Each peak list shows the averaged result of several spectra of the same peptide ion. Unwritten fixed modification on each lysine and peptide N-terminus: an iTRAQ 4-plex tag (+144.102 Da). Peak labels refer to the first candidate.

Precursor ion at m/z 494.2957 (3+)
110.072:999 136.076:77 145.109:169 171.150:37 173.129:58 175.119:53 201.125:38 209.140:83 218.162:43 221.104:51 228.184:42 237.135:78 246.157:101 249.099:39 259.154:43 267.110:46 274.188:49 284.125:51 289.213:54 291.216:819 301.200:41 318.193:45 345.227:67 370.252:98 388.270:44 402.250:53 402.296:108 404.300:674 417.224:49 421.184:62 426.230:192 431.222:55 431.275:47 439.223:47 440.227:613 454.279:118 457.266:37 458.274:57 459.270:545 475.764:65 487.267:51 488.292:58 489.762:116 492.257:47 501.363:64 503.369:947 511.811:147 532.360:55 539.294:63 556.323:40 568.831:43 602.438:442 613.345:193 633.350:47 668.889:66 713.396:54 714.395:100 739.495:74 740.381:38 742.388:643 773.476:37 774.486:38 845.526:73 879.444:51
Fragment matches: 110.072 is H immonium | 145.109 is tag ion | 209.140 is internal HV-CO | 218.162 is a1 | 237.135 is internal HV | 246.157 is b1 | 249.099 is internal EH-H2O | 267.110 is internal EH | 274.188 is y1-NH3 | 284.125 is internal PGE | 291.216 is y1 | 345.227 is b2 | 370.252 is y5(2+) | 404.300 is y2 | 421.184 is internal PGEH | 431.222 is b7-H2O(2+) | 431.275 is a3 | 440.227 is b7(2+) | 454.279 is y7-H2O(2+) | 459.270 is b3 | 488.292 is parent-H2O(3+) | 489.762 is b8(2+) | 503.369 is y3 | 511.811 is y8(2+) | 539.294 is b9(2+) | 556.323 is b4 | 568.831 is y9(2+) | 602.438 is y4 | 613.345 is b5 | 714.395 is a6 | 739.495 is y5 | 742.388 is b6 | 879.444 is b7
Matches:
1. TVNPGEHVVIK (prob. 0.99)
Modifications: only the fixed ones
Monoisotopic mass: 1479.8653 Da
Explained intensity: 81%
Bonds covered: 10 of 10

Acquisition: Taxonomy: Plasmodium falciparum. Note that fragmentation was by HCD.